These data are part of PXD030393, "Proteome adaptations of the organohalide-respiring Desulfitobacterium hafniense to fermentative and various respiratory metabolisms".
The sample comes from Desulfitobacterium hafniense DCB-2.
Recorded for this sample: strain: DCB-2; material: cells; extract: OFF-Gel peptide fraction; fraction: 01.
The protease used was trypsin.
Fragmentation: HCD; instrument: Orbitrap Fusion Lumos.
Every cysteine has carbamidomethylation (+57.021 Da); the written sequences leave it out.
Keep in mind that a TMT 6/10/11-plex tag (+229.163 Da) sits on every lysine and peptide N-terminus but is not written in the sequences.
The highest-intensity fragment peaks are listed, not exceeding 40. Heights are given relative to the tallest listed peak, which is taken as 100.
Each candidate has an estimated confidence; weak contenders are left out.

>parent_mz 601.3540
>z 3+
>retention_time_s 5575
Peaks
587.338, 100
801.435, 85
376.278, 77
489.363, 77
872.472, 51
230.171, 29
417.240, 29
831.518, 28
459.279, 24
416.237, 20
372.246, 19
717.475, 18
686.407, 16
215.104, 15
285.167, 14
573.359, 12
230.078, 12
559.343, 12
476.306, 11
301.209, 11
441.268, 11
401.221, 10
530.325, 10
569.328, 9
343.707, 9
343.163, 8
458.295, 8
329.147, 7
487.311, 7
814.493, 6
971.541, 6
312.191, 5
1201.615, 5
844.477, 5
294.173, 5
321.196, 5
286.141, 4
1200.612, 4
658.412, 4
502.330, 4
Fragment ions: 376.278 is y(1) +K, 489.363 is y(2) +L, 717.475 is y(4) +DL, 831.518 is y(5) +N, 301.209 is b(1) +A, 372.246 is b(2) +A, 459.279 is b(3) +S, 587.338 is b(4) +Q, 686.407 is b(5) +V, 801.435 is b(6) +D, 872.472 is b(7) +A, 971.541 is b(8) +V, 1200.612 is b(10) +ND, 814.493 is y(5)-17, 441.268 is b(3)-18, 569.328 is b(4)-18, 559.343 is a(4), 658.412 is a(5), 844.477 is a(7), 215.104 is int(VD), 230.078 is int(ND), 286.141 is int(VDA), 329.147 is int(VND), 343.163 is int(QVD), 230.171 is tag ion, 1201.615 is b(10) 13C
Best candidate: AASQVDAVNDLLK 99%
Formula: C73[13C]8H138N18[15N]2O25 | Theoretical neutral mass: 1801.0351 Da | Matched intensity: 81% | Backbone bonds with an ion: 12 of 12 | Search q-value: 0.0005 | Observed mass: 1801.040 Da | Stretches of unproven order: none